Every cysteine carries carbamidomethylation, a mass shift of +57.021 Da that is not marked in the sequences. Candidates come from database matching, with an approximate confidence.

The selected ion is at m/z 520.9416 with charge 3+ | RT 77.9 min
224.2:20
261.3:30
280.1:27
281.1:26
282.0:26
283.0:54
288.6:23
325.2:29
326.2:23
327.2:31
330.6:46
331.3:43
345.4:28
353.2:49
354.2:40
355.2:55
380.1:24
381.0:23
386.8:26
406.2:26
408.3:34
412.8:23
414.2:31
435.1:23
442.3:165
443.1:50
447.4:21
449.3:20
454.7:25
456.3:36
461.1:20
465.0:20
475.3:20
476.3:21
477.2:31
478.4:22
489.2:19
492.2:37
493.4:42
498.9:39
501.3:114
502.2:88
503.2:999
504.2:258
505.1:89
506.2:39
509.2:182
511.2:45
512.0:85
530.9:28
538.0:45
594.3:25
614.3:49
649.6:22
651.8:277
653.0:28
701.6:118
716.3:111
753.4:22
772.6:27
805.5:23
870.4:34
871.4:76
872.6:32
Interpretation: GTTTEDIAASISPGLK 90%
Intensity explained: 15%; Bonds covered: 4 of 15; Source protein: Threonine--tRNA ligase (thrS, A0A7V9Z478); Order not shown by the fragments: G1-A8, A9-S10, P13-K16
Interpreted peaks:
y4: 414.2
y5: 501.3
y6: 614.3
y13 2+ or b14 2+: 651.8
y7 or y14 2+: 701.6
y8: 772.6

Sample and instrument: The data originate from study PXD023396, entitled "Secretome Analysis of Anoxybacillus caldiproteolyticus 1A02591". The sample was obtained from Thermaerobacillus caldiproteolyticus. Culture supernatant after 12 h at 55°C in casein medium; proteins precipitated with TCA/acetone, denatured in guanidine-HCl, reduced, alkylated, trypsin digested, ZipTip C18 desalted; LC-MS/MS on LTQ Orbitrap Elite. Experimental condition: strain: 1A02591; material: culture supernatant (secretome); medium: casein medium (0.3% casein, 0.2% yeast extract, artificial seawater, pH 7.5); time: 12 h growth at 55°C; extract: TCA/acetone precipitated proteins, trypsin digest; genome: JAEILW000000000. Digestion of the proteins employed trypsin. Mass spectrometer: LTQ Orbitrap Elite. Fragmentation method: CID. Fragment masses are of low resolution, good to about 0.5 m/z.